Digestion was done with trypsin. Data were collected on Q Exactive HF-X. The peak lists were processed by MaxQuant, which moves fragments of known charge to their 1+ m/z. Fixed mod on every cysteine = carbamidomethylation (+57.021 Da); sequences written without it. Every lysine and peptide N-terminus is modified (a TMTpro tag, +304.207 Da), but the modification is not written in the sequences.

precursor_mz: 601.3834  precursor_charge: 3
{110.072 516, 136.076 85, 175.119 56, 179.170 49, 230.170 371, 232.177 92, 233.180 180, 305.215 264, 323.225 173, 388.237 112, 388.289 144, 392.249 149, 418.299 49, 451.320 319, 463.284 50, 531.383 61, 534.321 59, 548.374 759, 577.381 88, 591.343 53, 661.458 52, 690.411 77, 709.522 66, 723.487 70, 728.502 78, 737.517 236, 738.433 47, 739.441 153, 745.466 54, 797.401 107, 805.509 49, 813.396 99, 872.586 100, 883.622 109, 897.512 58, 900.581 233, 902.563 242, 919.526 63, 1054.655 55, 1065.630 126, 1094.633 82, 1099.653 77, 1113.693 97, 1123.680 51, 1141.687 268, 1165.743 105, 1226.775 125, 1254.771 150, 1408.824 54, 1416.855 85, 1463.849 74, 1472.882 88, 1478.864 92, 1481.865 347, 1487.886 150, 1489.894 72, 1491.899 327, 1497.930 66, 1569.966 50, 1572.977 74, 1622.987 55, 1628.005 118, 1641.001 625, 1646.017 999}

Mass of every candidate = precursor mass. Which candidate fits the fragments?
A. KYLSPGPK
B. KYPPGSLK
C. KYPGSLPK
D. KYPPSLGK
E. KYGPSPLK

C, KYPGSLPK.

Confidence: secure
Annotated peaks: 451.32: y1 | 548.37: y2 | 661.46: y3 | 805.51: y5 | 902.56: y6 | 1065.63: y7 | 737.52: b1 | 900.58: b2 | 1054.66: b4 | 1141.69: b5 | 1254.77: b6 | 1123.68: b5-H2O | 709.52: a1 | 872.59: a2 | 1113.69: a5 | 1226.78: a6 | 136.08: imm. Y | 305.22: whole tag